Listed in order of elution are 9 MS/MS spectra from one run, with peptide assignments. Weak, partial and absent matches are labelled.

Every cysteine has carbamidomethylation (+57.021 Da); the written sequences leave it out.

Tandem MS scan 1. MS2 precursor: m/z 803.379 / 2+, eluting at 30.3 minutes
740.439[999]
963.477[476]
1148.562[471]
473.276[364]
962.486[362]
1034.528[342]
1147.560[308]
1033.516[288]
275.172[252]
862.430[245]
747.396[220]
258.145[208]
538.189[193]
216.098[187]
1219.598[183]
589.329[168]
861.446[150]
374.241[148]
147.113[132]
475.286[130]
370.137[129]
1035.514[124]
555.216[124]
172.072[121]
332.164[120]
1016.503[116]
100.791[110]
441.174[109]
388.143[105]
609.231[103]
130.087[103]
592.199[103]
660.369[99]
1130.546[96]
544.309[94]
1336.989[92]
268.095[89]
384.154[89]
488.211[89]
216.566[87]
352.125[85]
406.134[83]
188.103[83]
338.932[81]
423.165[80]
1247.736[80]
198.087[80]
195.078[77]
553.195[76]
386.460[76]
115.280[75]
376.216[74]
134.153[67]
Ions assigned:
130.087: y1-NH3
147.113: y1
172.072: b2
188.103: int. NT-CO
198.087: int. NT-H2O
216.098: int. NT
258.145: y2-NH3
275.172: y2
370.137: b4-NH3
374.241: y3
441.174: b5-NH3
475.286: y4
555.216: b6-NH3
589.329: y5
660.369: y6
747.396: y7
862.430: y8
963.477: y9
1016.503: y10-H2O
1130.546: y11-H2O
1148.562: y11
1219.598: y12
ID: GNNTANATN(deam)SANTVQK (55%); alternatively GNN(deam)TANATNSANTVQK (30%); alternatively GNNTAN(deam)ATNSANTVQK (5%)
The peaks do not settle the modification site.

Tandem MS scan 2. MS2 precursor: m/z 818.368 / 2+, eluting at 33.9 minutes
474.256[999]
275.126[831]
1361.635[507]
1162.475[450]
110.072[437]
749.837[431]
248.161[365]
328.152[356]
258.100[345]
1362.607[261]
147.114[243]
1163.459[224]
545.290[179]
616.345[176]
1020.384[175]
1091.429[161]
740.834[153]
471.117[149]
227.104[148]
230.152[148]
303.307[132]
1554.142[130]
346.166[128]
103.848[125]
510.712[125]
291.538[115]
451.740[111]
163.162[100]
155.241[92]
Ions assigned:
110.072: imm H
147.114: y1
227.104: int. PE
230.152: y2-H2O
248.161: y2
275.126: b2
328.152: b3-H2O
346.166: b3
474.256: y4
510.712: b9(2+)
545.290: y5
740.834: y14-H2O(2+)
749.837: y14(2+)
1020.384: b9
1091.429: b10
1162.475: b11
ID: HHATDDVEDAAPETK (99%)

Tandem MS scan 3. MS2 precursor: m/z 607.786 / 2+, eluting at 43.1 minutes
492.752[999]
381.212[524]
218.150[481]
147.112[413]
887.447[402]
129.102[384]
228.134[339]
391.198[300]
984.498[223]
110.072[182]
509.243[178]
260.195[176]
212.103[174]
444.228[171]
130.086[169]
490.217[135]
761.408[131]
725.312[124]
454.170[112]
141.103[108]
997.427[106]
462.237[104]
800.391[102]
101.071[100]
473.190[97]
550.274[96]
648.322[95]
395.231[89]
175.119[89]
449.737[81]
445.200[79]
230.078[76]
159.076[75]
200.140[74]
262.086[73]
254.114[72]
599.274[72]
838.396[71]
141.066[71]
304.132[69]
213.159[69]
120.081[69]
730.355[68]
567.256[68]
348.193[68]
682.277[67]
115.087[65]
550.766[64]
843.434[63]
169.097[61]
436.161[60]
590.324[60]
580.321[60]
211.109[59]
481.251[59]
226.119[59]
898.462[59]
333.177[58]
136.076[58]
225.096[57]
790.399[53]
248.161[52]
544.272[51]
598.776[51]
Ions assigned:
110.072: imm H
129.102: y1-H2O
130.086: y1-NH3
147.112: y1
200.140: y2-H2O
218.150: y2
230.078: b2
333.177: y3
381.212: y7(2+)
436.161: b4-H2O
449.737: y8(2+)
454.170: b4
490.217: b9-H2O(2+)
550.274: y10(2+)
567.256: b5
598.776: prec-H2O(2+)
599.274: prec-NH3(2+)
648.322: y6
682.277: b6
761.408: y7
898.462: y8
997.427: b9
ID: N(deam)NSHLDSIDAK (55%); alternatively NN(deam)SHLDSIDAK (40%)
The peaks do not settle the modification site.

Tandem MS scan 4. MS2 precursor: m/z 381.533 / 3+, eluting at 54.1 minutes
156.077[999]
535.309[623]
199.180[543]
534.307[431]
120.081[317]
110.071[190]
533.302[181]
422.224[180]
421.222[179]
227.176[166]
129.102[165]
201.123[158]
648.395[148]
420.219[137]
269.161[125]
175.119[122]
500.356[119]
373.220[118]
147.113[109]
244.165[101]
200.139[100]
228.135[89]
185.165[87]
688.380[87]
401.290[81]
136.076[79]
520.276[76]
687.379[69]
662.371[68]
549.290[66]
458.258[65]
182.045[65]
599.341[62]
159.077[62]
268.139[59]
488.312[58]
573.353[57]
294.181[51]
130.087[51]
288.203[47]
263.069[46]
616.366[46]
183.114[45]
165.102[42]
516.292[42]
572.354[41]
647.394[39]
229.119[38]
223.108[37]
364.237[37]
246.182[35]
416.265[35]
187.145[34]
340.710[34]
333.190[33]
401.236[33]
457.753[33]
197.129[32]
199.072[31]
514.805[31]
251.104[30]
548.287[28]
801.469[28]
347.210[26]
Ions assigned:
110.071: imm H
120.081: imm F
129.102: y1-H2O
130.087: y1-NH3
147.113: y1
201.123: a2
229.119: b2
294.181: y2
422.224: y7(2+)
520.276: y4
ID: IDASVHPEFK (70%)

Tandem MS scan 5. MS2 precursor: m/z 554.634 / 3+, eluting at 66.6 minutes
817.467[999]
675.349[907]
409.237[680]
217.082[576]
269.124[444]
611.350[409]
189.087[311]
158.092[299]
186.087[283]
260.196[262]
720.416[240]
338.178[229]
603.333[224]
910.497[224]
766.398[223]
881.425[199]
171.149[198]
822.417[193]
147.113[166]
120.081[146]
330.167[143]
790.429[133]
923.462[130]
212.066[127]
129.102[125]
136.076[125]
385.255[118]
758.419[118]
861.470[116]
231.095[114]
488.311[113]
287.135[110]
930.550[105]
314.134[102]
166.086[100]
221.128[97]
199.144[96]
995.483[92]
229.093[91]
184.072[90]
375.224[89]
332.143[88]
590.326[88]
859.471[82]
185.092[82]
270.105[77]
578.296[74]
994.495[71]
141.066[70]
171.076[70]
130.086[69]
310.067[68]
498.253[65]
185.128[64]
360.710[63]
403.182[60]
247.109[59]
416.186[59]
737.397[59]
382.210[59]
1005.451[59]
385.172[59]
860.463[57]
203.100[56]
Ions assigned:
158.092: y1-NH3
189.087: a2
217.082: b2
314.134: int. TTE-H2O
330.167: b3
332.143: int. TTE
360.710: y6(2+)
385.255: y3
403.182: int. ATTE
409.237: y7(2+)
720.416: y6
817.467: y7
930.550: y8
ID: SEIATTELPPTHPIR (90%)

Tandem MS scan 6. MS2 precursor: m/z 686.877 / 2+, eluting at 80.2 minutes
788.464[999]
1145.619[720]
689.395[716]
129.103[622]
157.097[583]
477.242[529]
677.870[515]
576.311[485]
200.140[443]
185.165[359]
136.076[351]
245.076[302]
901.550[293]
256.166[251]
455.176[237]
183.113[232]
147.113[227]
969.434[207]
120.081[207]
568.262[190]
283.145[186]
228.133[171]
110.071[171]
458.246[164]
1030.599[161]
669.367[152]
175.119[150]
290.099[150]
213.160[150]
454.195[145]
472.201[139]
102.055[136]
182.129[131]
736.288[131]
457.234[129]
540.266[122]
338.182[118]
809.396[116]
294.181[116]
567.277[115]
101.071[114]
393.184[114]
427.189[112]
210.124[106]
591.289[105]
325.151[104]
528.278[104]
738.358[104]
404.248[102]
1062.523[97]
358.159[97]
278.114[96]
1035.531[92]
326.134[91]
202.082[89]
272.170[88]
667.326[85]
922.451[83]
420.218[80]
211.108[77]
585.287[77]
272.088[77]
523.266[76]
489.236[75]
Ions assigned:
101.071: a1
102.055: imm E
129.103: int. VG-CO
157.097: int. VG
175.119: y1
185.165: int. IV-CO
200.140: a2
202.082: int. GGS
210.124: b2-H2O
211.108: b2-NH3
213.160: int. IV
228.133: b2
245.076: int. DE
325.151: b3-H2O
326.134: b3-NH3
358.159: int. DEI
420.218: y4
454.195: b4-H2O
455.176: b4-NH3
472.201: b4
477.242: y5
567.277: b5-H2O
568.262: b5-NH3
576.311: y6
585.287: b5
667.326: b6-NH3
677.870: prec-H2O(2+)
689.395: y7
788.464: y8
901.550: y9
1030.599: y10
1145.619: y11
ID: QVDEIVLVGGSTR (99%)

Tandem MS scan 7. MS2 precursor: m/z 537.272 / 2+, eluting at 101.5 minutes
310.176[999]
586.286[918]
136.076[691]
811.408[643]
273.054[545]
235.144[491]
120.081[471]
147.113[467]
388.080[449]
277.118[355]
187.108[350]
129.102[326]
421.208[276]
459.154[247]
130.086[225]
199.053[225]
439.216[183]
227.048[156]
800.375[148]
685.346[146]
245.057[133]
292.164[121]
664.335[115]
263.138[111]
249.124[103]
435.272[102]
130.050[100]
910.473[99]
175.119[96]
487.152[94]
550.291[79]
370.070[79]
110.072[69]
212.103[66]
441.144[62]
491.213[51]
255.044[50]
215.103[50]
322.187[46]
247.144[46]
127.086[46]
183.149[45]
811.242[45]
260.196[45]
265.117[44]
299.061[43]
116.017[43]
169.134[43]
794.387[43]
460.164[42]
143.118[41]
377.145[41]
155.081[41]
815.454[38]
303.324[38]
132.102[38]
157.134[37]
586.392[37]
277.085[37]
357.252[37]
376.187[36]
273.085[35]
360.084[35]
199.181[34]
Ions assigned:
120.081: imm F
136.076: imm Y
175.119: y1
235.144: a2
263.138: b2
322.187: y2
376.187: int. DIF
377.145: int. FND
435.272: y3
550.291: y4
664.335: y5
794.387: y6-NH3
811.408: y6
910.473: y7
ID: YVFNDIFR (99%)

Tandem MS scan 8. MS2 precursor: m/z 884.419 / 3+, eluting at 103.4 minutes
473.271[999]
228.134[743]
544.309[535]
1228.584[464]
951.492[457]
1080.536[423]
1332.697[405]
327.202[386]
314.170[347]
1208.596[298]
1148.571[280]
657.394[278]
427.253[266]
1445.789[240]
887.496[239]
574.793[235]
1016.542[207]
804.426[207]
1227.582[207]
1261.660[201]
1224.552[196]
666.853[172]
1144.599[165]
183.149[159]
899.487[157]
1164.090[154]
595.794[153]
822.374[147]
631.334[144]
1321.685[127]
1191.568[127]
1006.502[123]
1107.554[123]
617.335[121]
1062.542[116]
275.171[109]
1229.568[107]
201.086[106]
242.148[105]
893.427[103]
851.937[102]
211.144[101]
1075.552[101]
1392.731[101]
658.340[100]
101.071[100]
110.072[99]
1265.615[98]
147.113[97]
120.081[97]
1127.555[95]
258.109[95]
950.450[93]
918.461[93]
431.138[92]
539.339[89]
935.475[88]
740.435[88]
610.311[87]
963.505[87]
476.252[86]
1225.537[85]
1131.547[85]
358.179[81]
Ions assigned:
101.071: imm Q
110.072: imm H
120.081: imm F
147.113: y1
183.149: a2
211.144: b2
358.179: b3
899.487: y8
1062.542: y9
ID: PLM(ox)YDEQSPIHDFYPAEVQLDK (25%)

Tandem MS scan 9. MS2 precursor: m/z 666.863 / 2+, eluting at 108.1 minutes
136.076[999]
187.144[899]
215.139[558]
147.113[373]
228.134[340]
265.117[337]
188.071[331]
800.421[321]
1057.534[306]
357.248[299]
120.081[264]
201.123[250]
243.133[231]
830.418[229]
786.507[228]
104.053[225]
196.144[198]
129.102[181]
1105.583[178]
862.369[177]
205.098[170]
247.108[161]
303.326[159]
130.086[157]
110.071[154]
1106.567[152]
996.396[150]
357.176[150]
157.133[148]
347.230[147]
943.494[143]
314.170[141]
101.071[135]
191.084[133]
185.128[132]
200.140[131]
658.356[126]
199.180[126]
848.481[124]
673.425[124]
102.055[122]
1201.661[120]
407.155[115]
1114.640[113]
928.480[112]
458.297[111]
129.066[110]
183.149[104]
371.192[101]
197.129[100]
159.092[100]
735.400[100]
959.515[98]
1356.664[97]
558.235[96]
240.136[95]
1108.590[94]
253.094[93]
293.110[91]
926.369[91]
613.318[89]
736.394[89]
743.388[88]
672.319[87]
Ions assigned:
104.053: imm M
129.102: y1-H2O
130.086: y1-NH3
147.113: y1
191.084: a2
347.230: y3
658.356: prec-NH3(2+)
673.425: y6
786.507: y7
1114.640: y11
1201.661: y12
ID: MSGGDVLLNVLSK (90%)

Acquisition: Proteins were subjected to digestion with trypsin. These are HCD spectra.